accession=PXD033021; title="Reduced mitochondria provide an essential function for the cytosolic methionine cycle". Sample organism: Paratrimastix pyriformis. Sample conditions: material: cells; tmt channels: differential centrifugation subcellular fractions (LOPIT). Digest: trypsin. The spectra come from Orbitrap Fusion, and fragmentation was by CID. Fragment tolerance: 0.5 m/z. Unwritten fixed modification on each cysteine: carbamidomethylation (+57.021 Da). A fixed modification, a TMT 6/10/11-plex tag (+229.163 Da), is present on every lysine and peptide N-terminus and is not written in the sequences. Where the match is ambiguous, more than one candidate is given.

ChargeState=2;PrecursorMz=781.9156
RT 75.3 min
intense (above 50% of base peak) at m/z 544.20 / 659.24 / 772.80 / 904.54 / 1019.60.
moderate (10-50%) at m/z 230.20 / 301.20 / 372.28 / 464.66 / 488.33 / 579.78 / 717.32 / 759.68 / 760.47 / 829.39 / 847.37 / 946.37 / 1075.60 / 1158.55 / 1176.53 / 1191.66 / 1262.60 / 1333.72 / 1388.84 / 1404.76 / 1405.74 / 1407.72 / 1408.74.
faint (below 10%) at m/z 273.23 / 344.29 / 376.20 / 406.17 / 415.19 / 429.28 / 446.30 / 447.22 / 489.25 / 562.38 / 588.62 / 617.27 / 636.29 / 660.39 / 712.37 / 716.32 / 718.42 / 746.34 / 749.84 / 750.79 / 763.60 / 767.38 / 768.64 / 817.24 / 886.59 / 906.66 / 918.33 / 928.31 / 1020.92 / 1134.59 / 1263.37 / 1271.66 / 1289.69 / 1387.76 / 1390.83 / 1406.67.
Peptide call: AAGDDSTVETIVR
Confidence: 99%
Modified residues: only the fixed ones
Elemental formula: C62[13C]4H112N17[15N]O25
Error: +1.0 ppm
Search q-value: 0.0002
Neutral mass: 1561.817 Da
Stretches of unproven order: none
Fragment annotation: 904.54: y(8), 659.24: b(5), 1019.60: y(9), 544.20: b(4), 772.80: prec-18(2+), 1075.60: b(9), 488.33: y(4), 1262.60: y(12), 1191.66: y(11), 1388.84: b(12), 847.37: b(7), 301.20: b(1), 946.37: b(8), 1176.53: b(10), 829.39: b(7)-18, 372.28: b(2), 1158.55: b(10)-18, 1289.69: b(11), 746.34: b(6), 273.23: a(1), 1271.66: b(11)-18, 1134.59: y(10), 429.28: b(3), 617.27: y(5), 716.32: y(6), 660.39: b(5) isotope, 886.59: y(8)-18, 344.29: a(2), 489.25: y(4) isotope